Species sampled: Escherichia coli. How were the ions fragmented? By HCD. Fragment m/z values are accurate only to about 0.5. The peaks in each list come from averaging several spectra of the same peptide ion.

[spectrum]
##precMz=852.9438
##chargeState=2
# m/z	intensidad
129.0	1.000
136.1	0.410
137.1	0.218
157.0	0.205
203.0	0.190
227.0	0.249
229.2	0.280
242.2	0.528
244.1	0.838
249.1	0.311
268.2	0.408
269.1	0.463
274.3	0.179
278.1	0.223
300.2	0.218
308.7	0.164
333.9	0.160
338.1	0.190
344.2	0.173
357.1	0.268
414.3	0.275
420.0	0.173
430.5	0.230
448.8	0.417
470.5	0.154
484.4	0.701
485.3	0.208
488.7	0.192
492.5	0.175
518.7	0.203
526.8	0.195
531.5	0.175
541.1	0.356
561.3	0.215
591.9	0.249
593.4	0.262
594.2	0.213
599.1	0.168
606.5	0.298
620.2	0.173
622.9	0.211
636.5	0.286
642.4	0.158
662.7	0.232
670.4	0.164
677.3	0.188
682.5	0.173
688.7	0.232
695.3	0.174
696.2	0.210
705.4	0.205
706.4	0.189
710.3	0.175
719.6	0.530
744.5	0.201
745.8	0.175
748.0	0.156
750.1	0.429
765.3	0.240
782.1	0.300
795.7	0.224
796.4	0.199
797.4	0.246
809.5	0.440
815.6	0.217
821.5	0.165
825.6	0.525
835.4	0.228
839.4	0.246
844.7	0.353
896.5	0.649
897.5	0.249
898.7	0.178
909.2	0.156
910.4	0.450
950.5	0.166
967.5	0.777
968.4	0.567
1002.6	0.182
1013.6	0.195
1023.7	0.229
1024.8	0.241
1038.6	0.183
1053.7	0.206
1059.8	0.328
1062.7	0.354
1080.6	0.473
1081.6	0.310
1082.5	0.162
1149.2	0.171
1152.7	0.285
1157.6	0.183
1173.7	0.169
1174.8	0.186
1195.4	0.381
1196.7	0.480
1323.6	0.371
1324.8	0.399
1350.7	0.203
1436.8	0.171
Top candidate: ATLKPEGQAALDQLYS
Est. probability: 0.99
Modifications: none
Molecular formula: C75H121N19O26
Monoisotopic mass: 1703.8730 Da
Bonds covered: 7 of 15
Source protein: Outer membrane protein A (ompA, P0A910)
Position in protein: 228-243
Organism: Escherichia coli
Explained peaks: {"136.1": "imm. Y", "268.2": "b3-H2O", "269.1": "y2", "414.3": "b4", "448.8": "b9^2", "484.4": "b10^2", "809.5": "y7", "825.6": "b8", "896.5": "b9", "897.5": "b9 M+1", "950.5": "b10-NH3", "967.5": "b10", "968.4": "b10 M+1", "1080.6": "b11", "1081.6": "b11 M+1", "1323.6": "b13", "1436.8": "b14"}